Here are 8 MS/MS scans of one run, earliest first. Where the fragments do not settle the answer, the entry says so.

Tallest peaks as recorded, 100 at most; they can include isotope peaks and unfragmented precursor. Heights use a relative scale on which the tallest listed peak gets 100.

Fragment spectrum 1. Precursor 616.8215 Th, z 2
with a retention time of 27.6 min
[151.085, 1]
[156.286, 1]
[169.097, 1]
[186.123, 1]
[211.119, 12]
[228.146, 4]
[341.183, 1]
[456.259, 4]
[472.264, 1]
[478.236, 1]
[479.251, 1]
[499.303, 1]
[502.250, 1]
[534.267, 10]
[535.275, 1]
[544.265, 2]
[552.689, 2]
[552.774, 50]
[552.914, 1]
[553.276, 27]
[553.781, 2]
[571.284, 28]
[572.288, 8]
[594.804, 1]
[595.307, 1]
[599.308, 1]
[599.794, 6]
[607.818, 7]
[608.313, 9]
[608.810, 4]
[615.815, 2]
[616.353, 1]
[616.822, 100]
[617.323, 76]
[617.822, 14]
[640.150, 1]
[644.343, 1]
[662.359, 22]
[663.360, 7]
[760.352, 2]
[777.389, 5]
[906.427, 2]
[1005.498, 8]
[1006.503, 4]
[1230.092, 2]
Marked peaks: none made
Leading candidate: no confident match

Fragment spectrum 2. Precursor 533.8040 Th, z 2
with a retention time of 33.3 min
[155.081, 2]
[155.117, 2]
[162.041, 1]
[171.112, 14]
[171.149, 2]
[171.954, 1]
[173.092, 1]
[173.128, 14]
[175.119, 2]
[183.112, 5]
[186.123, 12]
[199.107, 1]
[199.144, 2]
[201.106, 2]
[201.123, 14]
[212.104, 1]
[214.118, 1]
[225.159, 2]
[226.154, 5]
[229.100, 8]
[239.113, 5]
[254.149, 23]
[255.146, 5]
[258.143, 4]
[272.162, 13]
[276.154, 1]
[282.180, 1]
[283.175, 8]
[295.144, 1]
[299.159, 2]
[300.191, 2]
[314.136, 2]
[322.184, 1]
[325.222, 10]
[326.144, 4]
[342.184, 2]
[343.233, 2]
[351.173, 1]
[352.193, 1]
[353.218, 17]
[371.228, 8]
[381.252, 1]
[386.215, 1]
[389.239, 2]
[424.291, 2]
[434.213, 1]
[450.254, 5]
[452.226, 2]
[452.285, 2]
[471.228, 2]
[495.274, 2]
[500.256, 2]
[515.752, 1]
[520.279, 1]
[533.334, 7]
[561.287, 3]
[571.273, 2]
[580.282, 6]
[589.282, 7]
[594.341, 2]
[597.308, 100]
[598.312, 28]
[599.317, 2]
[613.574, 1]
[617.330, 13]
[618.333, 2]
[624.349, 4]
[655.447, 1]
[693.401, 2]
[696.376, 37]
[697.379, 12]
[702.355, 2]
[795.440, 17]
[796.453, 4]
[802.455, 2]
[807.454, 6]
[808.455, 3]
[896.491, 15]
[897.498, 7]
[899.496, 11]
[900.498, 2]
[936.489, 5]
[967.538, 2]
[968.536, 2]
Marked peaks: 175.12 (y1), 386.22 (y3), 500.26 (y4), 597.31 (y5), 299.16 (y5²⁺), 696.38 (y6), 896.49 (y8), 967.54 (y9), 171.11 (b2), 272.16 (b3), 371.23 (b4), 795.44 (b8), 255.15 (y2-NH3), 580.28 (y5-NH3), 254.15 (b3-H2O), 353.22 (b4-H2O), 452.29 (b5-H2O), 343.23 (a4), 155.08 (internal-AT-H2O), 171.15 (internal-VV-CO), 173.09 (internal-AT), 173.13 (internal-TV-CO), 183.11 (internal-TV-H2O), 199.14 (internal-VV), 201.12 (internal-TV), 212.10 (internal-PN), 282.18 (internal-TVV-H2O), 300.19 (internal-TVV), 326.14 (internal-PNN), 598.31 (y5+i), 599.32 (y5+2i), 697.38 (y6+i), 897.50 (y8+i), 968.54 (y9+i)
Leading candidate: VATVVPNNPR
Conf.: 99%

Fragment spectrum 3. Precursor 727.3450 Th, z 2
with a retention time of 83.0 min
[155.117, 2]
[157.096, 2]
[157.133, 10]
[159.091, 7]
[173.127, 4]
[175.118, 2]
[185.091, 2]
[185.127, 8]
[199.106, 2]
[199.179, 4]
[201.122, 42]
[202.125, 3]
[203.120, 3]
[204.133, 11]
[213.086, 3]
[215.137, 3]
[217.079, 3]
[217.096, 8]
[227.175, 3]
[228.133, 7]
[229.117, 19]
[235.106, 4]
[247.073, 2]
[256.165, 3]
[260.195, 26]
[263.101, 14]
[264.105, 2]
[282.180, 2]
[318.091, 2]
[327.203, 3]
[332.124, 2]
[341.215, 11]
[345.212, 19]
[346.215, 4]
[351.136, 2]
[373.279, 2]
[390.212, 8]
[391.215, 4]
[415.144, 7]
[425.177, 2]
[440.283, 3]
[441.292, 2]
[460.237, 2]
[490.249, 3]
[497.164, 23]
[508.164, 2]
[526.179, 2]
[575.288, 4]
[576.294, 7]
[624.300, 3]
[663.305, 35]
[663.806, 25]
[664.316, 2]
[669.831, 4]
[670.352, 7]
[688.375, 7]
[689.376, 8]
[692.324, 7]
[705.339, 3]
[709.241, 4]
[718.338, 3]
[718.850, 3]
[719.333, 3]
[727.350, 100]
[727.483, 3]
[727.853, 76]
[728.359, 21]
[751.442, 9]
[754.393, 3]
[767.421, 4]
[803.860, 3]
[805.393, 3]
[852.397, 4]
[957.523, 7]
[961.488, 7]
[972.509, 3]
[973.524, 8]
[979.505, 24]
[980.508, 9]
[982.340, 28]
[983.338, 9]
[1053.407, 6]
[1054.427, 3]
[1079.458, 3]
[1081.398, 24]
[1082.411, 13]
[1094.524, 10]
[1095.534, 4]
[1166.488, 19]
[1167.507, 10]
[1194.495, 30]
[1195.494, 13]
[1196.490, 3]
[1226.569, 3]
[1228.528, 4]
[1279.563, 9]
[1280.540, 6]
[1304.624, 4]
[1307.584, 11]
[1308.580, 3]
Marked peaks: 260.20 (y2), 373.28 (y3), 957.52 (y9), 1094.52 (y10), 669.83 (y12²⁺), 229.12 (b2), 497.16 (b4), 709.24 (b6), 982.34 (b9), 1081.40 (b10), 1194.50 (b11), 1307.58 (b12), 201.12 (a2), 1053.41 (a10), 1166.49 (a11), 718.34 (p-H2O²⁺), 202.13 (a2+i), 983.34 (b9+i), 1095.53 (y10+i), 1195.49 (b11+i), 1196.49 (b11+2i), 1308.58 (b12+i)
Leading candidate: DLMDPDTGDVILK with a sodium ion in place of a proton (+21.982 Da) (unlocalised)
Conf.: 90%

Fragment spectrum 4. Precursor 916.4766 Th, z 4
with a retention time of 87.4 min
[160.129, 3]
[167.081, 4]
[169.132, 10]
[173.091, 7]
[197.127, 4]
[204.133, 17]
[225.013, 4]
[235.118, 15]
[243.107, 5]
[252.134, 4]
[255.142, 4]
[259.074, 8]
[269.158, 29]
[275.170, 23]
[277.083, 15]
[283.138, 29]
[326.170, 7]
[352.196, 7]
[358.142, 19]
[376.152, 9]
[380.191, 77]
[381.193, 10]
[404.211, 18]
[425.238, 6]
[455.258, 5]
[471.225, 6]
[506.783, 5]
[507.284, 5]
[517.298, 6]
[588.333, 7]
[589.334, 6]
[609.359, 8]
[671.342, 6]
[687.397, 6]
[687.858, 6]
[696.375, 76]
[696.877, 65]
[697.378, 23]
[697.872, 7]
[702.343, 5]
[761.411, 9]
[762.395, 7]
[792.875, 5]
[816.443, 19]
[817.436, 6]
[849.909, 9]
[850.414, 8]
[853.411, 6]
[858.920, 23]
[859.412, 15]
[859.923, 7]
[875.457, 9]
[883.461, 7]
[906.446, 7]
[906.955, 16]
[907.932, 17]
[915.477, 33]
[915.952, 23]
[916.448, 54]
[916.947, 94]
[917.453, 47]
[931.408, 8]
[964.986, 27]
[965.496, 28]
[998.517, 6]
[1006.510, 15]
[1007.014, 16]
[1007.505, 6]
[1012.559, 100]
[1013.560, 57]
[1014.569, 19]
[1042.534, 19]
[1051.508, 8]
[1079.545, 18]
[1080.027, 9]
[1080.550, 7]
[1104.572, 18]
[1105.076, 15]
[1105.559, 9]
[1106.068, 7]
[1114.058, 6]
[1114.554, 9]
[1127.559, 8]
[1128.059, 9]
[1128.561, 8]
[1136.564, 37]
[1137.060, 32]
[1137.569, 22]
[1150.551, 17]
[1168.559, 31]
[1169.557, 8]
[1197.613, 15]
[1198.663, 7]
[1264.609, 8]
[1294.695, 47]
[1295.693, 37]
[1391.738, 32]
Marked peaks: none made
Leading candidate: unknown

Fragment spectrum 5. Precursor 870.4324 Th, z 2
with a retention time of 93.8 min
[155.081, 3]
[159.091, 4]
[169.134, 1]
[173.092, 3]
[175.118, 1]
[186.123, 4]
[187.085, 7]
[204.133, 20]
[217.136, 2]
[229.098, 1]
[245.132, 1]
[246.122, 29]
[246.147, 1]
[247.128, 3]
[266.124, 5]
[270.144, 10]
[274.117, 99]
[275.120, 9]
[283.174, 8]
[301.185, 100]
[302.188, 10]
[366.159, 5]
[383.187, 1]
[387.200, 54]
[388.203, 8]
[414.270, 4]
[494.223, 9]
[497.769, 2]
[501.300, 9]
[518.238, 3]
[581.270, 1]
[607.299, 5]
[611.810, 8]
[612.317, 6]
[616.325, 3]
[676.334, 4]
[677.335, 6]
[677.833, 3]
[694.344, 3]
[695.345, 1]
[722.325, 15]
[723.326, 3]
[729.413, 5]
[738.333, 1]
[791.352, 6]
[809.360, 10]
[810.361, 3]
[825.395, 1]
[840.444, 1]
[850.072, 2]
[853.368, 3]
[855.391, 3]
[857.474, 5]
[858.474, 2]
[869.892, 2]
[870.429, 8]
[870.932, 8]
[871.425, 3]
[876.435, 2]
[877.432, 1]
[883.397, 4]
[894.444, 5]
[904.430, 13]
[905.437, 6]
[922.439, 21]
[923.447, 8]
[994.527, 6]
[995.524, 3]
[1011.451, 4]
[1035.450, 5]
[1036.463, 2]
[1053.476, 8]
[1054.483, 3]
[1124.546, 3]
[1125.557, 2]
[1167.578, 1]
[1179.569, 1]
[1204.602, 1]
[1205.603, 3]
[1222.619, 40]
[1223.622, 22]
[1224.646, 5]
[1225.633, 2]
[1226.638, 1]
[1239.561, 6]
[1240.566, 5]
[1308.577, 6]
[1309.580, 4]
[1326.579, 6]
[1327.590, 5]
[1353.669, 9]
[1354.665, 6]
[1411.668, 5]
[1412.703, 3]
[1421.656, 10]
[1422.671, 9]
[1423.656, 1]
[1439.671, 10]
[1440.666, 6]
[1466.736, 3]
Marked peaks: 204.13 (y2), 301.19 (y3), 414.27 (y4), 501.30 (y5), 616.33 (y6), 729.41 (y7), 857.47 (y8), 994.53 (y9), 497.77 (y9²⁺), 1222.62 (y11), 611.81 (y11²⁺), 1353.67 (y12), 677.34 (y12²⁺), 1466.74 (y13), 274.12 (b2), 387.20 (b3), 518.24 (b4), 883.40 (b7), 1011.45 (b8), 1124.55 (b9), 1239.56 (b10), 1326.58 (b11), 1439.67 (b12), 186.12 (y2-H2O), 283.17 (y3-H2O), 840.44 (y8-NH3), 1204.60 (y11-H2O), 1205.60 (y11-NH3), 1308.58 (b11-H2O), 1421.66 (b12-H2O), 246.12 (a2), 855.39 (a7), 870.43 (p²⁺), 155.08 (internal-PG), 217.14 (internal-LM-CO), 229.10 (internal-MP), 245.13 (internal-LM), 266.12 (internal-HQ), 366.16 (internal-PMH), 607.30 (internal-PMHQL), 722.33 (internal-PMHQLD), 159.09 (immonium W), 247.13 (a2+i), 275.12 (b2+i), 302.19 (y3+i), 388.20 (b3+i), 612.32 (y11²⁺+i), 677.83 (y12²⁺+i), 723.33 (internal-PMHQLD+i), 858.47 (y8+i), 870.93 (p²⁺+i), 995.52 (y9+i), 1125.56 (b9+i), 1223.62 (y11+i), 1240.57 (b10+i), 1309.58 (b11-H2O+i), 1327.59 (b11+i), 1354.67 (y12+i), 1422.67 (b12-H2O+i), 1440.67 (b12+i)
Leading candidate: SWLMPMHQLDSLPGK
Conf.: 75%
Could also be: other, probability 25%

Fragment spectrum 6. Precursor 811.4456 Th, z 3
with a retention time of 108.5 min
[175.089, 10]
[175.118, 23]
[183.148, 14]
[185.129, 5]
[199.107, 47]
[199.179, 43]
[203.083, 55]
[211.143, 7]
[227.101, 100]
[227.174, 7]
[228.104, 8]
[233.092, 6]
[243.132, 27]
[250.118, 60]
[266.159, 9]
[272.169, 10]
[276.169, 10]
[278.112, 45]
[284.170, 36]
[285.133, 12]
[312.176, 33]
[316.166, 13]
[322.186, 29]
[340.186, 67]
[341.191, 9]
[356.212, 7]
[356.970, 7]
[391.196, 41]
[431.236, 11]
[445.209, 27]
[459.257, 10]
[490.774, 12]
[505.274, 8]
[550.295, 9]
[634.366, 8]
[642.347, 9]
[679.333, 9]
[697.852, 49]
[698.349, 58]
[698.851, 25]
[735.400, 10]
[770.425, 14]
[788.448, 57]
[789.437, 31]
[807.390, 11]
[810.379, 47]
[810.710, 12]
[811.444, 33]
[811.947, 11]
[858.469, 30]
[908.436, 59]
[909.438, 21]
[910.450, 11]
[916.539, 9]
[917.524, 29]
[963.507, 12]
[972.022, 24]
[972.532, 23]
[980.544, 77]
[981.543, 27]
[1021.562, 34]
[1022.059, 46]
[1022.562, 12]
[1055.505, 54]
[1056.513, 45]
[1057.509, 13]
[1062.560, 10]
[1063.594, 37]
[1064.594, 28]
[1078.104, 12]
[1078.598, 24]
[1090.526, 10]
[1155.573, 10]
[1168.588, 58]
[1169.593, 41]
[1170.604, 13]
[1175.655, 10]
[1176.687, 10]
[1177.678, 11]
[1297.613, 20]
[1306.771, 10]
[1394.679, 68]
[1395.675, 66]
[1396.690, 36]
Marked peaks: 175.12 (y1), 272.17 (y2), 642.35 (y5), 770.43 (y6), 980.54 (y8), 490.77 (y8²⁺), 972.02 (y17²⁺), 1021.56 (y18²⁺), 1078.10 (y19²⁺), 278.11 (b2), 391.20 (b3), 1155.57 (b10), 963.51 (y8-NH3), 908.44 (b8-NH3), 250.12 (a2), 811.44 (p³⁺), 909.44 (b8-NH3+i), 972.53 (y17²⁺+i), 981.54 (y8+i), 1022.06 (y18²⁺+i), 1022.56 (y18²⁺+2i), 1078.60 (y19²⁺+i)
Leading candidate: NYLVDLGKTEAILPIQEQIPR with a sodium ion in place of a proton (+21.982 Da); the site is not settled
Conf.: 40%
Could also be: other, probability 60%

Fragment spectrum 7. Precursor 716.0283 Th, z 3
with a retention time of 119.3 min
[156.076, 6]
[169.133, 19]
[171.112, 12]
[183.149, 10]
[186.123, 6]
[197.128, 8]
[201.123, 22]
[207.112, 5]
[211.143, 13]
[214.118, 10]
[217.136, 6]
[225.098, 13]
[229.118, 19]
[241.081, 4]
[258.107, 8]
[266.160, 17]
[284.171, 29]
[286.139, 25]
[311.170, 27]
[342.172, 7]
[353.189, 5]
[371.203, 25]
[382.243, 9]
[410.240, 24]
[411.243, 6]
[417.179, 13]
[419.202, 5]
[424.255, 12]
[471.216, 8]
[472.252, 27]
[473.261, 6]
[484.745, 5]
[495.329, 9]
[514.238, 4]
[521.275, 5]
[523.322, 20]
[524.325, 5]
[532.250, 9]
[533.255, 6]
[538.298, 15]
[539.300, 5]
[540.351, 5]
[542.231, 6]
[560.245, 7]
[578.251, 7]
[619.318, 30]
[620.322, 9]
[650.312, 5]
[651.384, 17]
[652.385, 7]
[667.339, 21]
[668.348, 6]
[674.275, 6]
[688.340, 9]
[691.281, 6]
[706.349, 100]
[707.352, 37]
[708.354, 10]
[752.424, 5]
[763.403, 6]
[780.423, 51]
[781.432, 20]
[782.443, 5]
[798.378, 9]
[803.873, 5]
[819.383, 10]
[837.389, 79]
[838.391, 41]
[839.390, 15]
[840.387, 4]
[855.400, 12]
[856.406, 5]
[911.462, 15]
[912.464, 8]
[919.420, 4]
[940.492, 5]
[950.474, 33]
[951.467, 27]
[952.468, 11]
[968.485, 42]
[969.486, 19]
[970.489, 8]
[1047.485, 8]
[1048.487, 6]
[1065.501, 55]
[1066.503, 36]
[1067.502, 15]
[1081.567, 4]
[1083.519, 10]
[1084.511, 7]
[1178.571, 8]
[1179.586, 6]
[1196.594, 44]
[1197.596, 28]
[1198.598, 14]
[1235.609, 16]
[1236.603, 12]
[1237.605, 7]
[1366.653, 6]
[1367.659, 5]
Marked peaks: none made
Leading candidate: unidentified

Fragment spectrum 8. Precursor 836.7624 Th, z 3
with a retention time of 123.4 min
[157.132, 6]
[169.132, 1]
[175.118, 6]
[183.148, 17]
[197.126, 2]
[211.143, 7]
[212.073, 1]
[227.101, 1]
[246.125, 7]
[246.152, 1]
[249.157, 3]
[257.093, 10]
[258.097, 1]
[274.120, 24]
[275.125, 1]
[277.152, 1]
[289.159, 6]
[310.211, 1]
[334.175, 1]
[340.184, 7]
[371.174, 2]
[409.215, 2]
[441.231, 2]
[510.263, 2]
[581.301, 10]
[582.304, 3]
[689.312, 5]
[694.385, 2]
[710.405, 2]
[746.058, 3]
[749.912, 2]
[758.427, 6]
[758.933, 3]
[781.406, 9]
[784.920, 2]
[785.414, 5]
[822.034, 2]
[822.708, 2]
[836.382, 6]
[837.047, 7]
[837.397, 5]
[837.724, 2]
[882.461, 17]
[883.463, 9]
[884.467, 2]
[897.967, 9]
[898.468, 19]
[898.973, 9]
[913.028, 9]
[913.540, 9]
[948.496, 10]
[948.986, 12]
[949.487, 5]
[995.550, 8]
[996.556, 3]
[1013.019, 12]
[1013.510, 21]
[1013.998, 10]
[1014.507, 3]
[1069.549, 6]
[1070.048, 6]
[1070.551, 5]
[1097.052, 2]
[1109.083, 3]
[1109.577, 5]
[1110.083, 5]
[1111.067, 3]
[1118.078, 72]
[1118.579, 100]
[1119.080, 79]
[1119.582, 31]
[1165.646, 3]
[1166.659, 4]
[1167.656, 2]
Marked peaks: 175.12 (y1), 246.15 (y2), 409.22 (y3), 510.26 (y4), 581.30 (y5), 694.39 (y6), 781.41 (y7), 882.46 (y8), 995.55 (y9), 1165.65 (y11), 897.97 (y17²⁺), 948.50 (y18²⁺), 1013.02 (y19²⁺), 1069.55 (y20²⁺), 1118.08 (y21²⁺), 274.12 (b2), 371.17 (b3), 1109.08 (y21-H2O²⁺), 1109.58 (y21-NH3²⁺), 246.13 (a2), 183.15 (internal-PI-CO), 211.14 (internal-PI), 340.18 (internal-PIE), 441.23 (internal-PIET), 689.31 (internal-PIETPE(+21.98)), 275.13 (b2+i), 582.30 (y5+i), 883.46 (y8+i), 884.47 (y8+2i), 996.56 (y9+i), 1070.05 (y20²⁺+i), 1070.55 (y20²⁺+2i), 1110.08 (y21-NH3²⁺+i), 1118.58 (y21²⁺+i), 1119.08 (y21²⁺+2i), 1119.58 (y21²⁺+3i)
Leading candidate: IC(+57.02)PIETPEGPNIGLITSLATYAR, carrying a sodium ion in place of a proton (+21.982 Da) at an undetermined site
Conf.: 90%

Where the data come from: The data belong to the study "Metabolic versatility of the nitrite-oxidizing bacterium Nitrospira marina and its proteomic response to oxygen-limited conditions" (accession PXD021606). The material is from Nitrospira marina Nb-295. The sample: strain: Nb-295; material: cells. Enzyme: trypsin. Run on Q Exactive.